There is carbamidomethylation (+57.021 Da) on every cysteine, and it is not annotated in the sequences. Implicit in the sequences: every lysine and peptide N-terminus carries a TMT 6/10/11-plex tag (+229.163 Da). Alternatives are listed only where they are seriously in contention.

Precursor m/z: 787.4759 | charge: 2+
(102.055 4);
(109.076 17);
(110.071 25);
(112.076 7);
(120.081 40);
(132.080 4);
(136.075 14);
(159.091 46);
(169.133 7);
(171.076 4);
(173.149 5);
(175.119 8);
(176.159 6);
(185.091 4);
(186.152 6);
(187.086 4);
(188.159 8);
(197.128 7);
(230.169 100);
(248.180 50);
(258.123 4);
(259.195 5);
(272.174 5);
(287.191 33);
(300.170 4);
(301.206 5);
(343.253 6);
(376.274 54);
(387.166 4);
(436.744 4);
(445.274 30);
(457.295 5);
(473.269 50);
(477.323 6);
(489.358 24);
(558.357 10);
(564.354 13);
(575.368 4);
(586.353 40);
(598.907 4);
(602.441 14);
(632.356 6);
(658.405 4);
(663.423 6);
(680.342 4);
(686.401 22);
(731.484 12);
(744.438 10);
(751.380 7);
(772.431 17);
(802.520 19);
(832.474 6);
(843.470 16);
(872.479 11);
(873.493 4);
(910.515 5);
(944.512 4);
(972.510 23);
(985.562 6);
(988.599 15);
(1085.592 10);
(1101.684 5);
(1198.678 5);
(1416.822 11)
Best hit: GWLWAEILK (almost certain)
Mods: only the fixed ones; Precursor mass error: -3.9 ppm; Bonds covered: 8 of 8; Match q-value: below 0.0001; Protein match: THO complex subunit 6 homolog (Thoc6, Q5U4D9); Protein positions: 99-107; Species: Mus musculus; Residues the ladder does not order: none
Labelled peaks: 376.274 [y1+], 489.358 [y2+], 602.441 [y3+], 731.484 [y4+], 802.520 [y5+], 988.599 [y6+], 1101.684 [y7+], 287.191 [b1+], 473.269 [b2+], 586.353 [b3+], 772.431 [b4+], 843.470 [b5+], 972.510 [b6+], 1085.592 [b7+], 1198.678 [b8+], 259.195 [a1+], 445.274 [a2+], 558.357 [a3+], 744.438 [a4+], 944.512 [a6+], 258.123 [int WA], 272.174 [int WL-CO], 300.170 [int WL], 387.166 [int WAE], 102.055 [imm. E], 159.091 [imm. W], 230.169 [intact tag]

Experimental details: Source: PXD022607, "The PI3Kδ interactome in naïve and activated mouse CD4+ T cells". Sample: Mus musculus. Sample details: material: CD4+ T cell blasts; extract: streptavidin affinity purification; mixed: p110δ-AviTag vs control pull-down, unstimulated vs TCR-stimulated. Proteins were subjected to digestion with trypsin. Data were collected with HCD fragmentation on Q Exactive Plus.